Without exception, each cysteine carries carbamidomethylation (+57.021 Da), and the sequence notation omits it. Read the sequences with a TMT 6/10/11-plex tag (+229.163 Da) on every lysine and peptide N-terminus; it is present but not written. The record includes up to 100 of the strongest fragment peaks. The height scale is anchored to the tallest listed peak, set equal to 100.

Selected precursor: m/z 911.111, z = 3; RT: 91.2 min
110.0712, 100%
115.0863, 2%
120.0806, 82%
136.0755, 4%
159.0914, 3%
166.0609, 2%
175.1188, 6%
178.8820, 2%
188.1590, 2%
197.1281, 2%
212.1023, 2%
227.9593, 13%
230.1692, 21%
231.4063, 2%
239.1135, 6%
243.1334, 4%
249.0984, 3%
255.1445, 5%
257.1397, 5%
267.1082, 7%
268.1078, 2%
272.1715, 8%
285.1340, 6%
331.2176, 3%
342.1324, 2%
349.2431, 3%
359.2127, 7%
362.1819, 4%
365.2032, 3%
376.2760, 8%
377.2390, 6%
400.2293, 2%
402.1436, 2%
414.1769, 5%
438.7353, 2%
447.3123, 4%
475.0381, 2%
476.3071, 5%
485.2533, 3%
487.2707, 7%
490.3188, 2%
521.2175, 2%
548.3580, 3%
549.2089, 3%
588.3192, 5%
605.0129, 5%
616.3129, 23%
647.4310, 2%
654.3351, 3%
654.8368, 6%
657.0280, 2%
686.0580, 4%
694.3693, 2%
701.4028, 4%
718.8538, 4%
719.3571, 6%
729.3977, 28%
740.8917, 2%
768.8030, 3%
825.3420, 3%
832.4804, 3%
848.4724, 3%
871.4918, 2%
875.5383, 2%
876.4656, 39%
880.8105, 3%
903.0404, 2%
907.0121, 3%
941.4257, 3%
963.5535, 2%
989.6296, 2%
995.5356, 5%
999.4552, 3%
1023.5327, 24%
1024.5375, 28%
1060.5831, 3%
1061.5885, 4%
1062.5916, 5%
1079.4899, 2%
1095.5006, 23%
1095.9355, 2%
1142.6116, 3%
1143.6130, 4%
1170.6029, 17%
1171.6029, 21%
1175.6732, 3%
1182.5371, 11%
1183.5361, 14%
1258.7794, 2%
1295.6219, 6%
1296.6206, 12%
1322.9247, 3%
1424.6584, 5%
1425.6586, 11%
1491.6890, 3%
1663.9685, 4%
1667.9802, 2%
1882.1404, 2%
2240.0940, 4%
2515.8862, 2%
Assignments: 110.07 [immonium H] | 120.08 [immonium F] | 175.12 [y1] | 230.17 [tag ion] | 239.11 [internal HE-CO] | 243.13 [internal EL] | 249.10 [internal HE-H2O] | 255.14 [y2-NH3] | 257.14 [internal FH-CO] | 267.11 [internal HE] | 272.17 [y2] | 285.13 [internal FH] | 331.22 [a1] | 359.21 [b1] | 400.23 [y3] | 402.14 [internal PGSC] | 414.18 [internal FHE] | 487.27 [b2] | 549.21 [internal PGSCF] | 588.32 [a3] | 616.31 [b3] | 654.34 [b8(2+)] | 694.37 [y5] | 701.40 [a4] | 718.85 [b9(2+)] | 719.36 [b9(2+) M+1] | 729.40 [b4] | 848.47 [a5] | 876.47 [b5] | 941.43 [y7] | 995.54 [a6] | 1023.53 [b6] | 1024.54 [b6 M+1] | 1095.50 [y9] | 1142.61 [a7] | 1170.60 [b7] | 1171.60 [b7 M+1] | 1182.54 [y10] | 1183.54 [y10 M+1] | 1295.62 [y11] | 1424.66 [y12]
First choice: EQELFFFHELSPGSCFFQPR
Match probability: 99%
Modifications: only the fixed ones; Backbone bonds with an ion: 16 of 19; Source protein: threonine--tRNA ligase (ThrRS, Q8MRL7); Protein positions: 355-374; Observed mass: 2730.311 Da

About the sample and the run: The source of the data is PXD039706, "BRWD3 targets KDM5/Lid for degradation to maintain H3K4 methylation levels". Source species: Drosophila melanogaster. Experimental condition: material: embryos; time: 18-24 h after egg laying; extract: anti-HA immunoprecipitation; mixed conditions: BRWD3-HA IP and Oregon-R control IP, 3 replicates each. The digesting enzyme was trypsin. Tandem mass spectra were obtained on Orbitrap Fusion by means of HCD fragmentation.